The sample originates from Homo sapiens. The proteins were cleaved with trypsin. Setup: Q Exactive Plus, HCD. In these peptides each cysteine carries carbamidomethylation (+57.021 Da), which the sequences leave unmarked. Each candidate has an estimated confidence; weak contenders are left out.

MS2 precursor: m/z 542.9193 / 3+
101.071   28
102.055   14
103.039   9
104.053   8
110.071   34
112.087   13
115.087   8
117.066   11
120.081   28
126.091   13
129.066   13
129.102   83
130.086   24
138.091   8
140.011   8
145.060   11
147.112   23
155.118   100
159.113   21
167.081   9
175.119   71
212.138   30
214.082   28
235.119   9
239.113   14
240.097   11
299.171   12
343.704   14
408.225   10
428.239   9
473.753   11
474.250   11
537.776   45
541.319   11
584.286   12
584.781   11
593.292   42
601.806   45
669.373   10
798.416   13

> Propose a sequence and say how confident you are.
SGS[Phospho]IQQMEQLNRR (0.85) / S[Phospho]GSIQQMEQLNRR (0.15)
The fragments leave the site open.

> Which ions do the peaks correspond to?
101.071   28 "immonium Q"
102.055   14 "immonium E"
103.039   9 "n/a"
104.053   8 "immonium M"
110.071   34 "n/a"
112.087   13 "immonium R-17"
115.087   8 "n/a"
117.066   11 "a2"
120.081   28 "n/a"
126.091   13 "n/a"
129.066   13 "n/a"
129.102   83 "n/a"
130.086   24 "n/a"
138.091   8 "n/a"
140.011   8 "n/a"
145.060   11 "b2"
147.112   23 "n/a"
155.118   100 "n/a"
159.113   21 "n/a"
167.081   9 "n/a"
175.119   71 "y1"
212.138   30 "n/a"
214.082   28 "b3-98"
235.119   9 "n/a"
239.113   14 "n/a"
240.097   11 "n/a"
299.171   12 "n/a"
343.704   14 "y5^2"
408.225   10 "y6^2"
428.239   9 "y3-17"
473.753   11 "y7^2"
474.250   11 "y7^2 iso1"
537.776   45 "y8^2"
541.319   11 "y4-17"
584.286   12 "n/a"
584.781   11 "n/a"
593.292   42 "y9-17^2"
601.806   45 "y9^2"
669.373   10 "y5-17"
798.416   13 "y6-17"

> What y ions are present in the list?
y1, y5, y6, y7, y8 and y9.